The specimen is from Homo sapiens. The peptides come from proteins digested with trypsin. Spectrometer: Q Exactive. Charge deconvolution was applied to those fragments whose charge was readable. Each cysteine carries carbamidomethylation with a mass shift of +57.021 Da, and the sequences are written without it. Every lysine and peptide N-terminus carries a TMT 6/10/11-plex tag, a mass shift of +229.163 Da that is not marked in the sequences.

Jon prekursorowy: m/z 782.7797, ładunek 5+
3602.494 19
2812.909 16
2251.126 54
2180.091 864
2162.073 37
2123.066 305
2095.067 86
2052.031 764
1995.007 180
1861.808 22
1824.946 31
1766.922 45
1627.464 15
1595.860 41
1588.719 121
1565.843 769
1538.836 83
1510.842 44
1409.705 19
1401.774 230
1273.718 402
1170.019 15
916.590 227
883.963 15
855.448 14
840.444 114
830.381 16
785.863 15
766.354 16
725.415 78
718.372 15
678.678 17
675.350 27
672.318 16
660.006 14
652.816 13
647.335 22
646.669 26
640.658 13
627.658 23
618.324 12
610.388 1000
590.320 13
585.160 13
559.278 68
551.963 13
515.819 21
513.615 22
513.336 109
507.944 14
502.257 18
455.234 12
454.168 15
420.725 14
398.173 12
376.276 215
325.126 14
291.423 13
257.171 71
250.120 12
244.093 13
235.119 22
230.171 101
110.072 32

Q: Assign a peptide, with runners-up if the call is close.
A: LKTDNAGDQHGGGGGGGGGAGAAGGGGGGENYDDPHK
Est. probability: 99%

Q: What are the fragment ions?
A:
110.072,imm H
230.171,intact tag
235.119,int. PH
244.093,int. DQ
257.171,y2++
376.276,y1+
420.725,y5++
502.257,y6++
513.336,y2+
513.615,b10+++
515.819,b5++
559.278,y7++
610.388,y3+
627.658,b16+++
646.669,b17+++
725.415,y4+
766.354,y13++
785.863,y14-H2O++
830.381,y15++
840.444,y5+
855.448,b13++
883.963,b14++
916.590,b4+
1273.718,b8+
1401.774,b9+
1510.842,a10+
1538.836,b10+
1588.719,y14+
1595.860,b11+
1766.922,b14+
1995.007,b18+
2052.031,b19+
2095.067,a20+
2123.066,b20+
2162.073,b21-H2O+
2180.091,b21+
2251.126,b22+

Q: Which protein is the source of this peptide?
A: Heterogeneous nuclear ribonucleoprotein L (HNRNPL, P14866), residues 61 to 97.

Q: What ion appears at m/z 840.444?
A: What appears at m/z 840.444 is y5+, namely the last 5 residues (DDPHK), charge 1+.